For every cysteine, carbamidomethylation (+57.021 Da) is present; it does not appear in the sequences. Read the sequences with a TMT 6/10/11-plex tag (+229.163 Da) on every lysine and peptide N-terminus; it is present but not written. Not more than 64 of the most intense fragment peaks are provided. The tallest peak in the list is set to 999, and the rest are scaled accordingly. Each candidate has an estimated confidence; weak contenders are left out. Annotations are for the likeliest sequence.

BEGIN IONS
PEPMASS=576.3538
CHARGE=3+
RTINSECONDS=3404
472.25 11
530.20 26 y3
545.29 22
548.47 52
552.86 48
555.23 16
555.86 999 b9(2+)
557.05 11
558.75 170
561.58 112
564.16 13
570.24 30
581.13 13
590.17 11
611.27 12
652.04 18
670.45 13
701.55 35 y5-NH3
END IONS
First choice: VITQIPGATSPGK
How sure: 60%
Alternatives: anything else (confidence 40%)
Neutral mass: 1726.040 Da

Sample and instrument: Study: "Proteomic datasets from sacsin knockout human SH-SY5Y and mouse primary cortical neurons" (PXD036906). Sample origin: Mus musculus. Digest: trypsin. Which fragmentation method? CID. The fragment scans are low resolution (about ±0.5 m/z).